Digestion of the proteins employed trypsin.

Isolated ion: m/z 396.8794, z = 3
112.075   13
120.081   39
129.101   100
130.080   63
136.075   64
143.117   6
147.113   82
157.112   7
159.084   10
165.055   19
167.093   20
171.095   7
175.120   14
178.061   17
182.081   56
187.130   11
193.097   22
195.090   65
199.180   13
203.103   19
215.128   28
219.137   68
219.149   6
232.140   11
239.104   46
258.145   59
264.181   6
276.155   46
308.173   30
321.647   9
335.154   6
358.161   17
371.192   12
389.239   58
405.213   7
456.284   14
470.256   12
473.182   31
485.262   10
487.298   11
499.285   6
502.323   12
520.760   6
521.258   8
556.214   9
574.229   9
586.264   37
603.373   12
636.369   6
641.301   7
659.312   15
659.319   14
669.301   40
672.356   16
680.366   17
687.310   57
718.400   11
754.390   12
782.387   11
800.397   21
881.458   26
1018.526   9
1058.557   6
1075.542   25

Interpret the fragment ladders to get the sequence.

The neutral mass of the precursor (m/z 396.8794, 3+) is 1187.616 Da.

y series, C-terminal end first, starting from the mass of water plus a proton (19.018):
y1 147.113: +128.095 = K
y2 276.155: +129.042 = tentatively E
y3 389.239: +113.084 = L/I
y4 502.323: +113.084 = L/I
y5 603.373: +101.050 = T
y6 718.400: +115.027 = D
y7 881.458: +163.058 = Y
y8 1018.526: +137.068 = H
y9 1075.542: +57.016 = G
MH+ - last y ion: 113.08 = L/I

b series, N-terminal end first, starting from the mass of a proton (1.007):
b(n) 308.173: +307.166 = an unassigned stretch
b(n) 586.264: +278.091 = a gap that fits D + Y, or F + M, or M + M(+15.99) (order open)
b(n) 687.310: +101.046 = T
b(n) 800.397: +113.087 = L/I
Last b ion to MH+ minus water: 370.22 = an unassigned stretch

These steps get as far as LGHYDTLL[129.042 Da]K, leaving the gaps open. I and L are not distinguished.

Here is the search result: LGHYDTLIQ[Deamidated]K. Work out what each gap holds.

Gap 129.042 -> Q[Deamidated] (129.043)
Its calculated mass is 1187.619 Da, and the precursor gives 1187.616.

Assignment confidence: firm
Annotated peaks: y1-H2O (129.101), immonium Y (136.075), a2 (143.117), y1 (147.113), y2-H2O (258.145), y2 (276.155), b3 (308.173), b6-H2O²⁺ (335.154), y3 (389.239), y4 (502.323), b5 (586.264), y5 (603.373), a6 (659.312), b6-H2O (669.301), b6 (687.310), y6 (718.400), b7-H2O (782.387), b7 (800.397), y7 (881.458), y8 (1018.526), y9 (1075.542)